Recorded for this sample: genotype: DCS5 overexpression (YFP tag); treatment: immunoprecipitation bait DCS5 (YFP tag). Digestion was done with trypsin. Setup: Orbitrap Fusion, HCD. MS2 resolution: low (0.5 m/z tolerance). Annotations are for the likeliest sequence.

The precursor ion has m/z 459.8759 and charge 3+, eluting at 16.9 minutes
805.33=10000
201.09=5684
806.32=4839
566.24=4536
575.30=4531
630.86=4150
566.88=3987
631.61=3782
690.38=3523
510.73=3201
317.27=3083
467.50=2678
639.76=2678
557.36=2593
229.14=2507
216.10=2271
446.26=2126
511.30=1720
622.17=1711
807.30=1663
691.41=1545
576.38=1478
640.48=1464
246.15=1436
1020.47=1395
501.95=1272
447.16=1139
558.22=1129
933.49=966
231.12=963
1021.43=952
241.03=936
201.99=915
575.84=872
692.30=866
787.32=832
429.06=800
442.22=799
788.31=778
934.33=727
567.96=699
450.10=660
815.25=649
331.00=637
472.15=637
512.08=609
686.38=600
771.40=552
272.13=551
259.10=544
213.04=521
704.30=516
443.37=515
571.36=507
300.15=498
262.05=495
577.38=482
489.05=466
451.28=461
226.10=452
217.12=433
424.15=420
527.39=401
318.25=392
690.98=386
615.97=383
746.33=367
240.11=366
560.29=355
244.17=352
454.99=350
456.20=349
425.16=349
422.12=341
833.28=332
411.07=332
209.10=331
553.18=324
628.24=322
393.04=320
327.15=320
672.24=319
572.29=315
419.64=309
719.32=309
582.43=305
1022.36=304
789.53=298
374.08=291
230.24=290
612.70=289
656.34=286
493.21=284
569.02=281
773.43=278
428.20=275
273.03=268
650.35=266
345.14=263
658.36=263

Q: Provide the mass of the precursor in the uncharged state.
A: 1376.606 Da, i.e. (m/z − 1.00728) × 3.

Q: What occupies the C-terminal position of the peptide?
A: R (arginine).

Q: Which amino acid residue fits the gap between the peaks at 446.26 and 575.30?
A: The match is glutamate (E): gap 129.04, residue mass 129.04.

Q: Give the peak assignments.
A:
- 246.15: y2
- 317.27: y3
- 446.26: y4
- 575.30: y5
- 690.38: y6
- 805.33: y7
- 933.49: y8
- 467.50: y8²⁺
- 1020.47: y9
- 510.73: y9²⁺
- 639.76: y11²⁺
- 229.14: b2
- 566.88: b10²⁺
- 300.15: y3-NH3
- 557.36: y5-H2O
- 787.32: y7-H2O
- 501.95: y9-H2O²⁺
- 201.09: a2
- 806.32: y7 iso1
- 934.33: y8 iso1
- 1021.43: y9 iso1

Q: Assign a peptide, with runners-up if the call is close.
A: VEESKDDEEAAR
Chance of being right: 99%

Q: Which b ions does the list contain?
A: b2 and b10.

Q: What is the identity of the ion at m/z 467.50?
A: m/z 467.50 is due to y8²⁺, that is, the last 8 residues (KDDEEAAR), charge 2+.

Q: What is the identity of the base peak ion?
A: Identity of m/z 805.33: y7 - the last 7 residues (DDEEAAR), charge 1+.

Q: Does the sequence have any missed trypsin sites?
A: 1 altogether: after K5.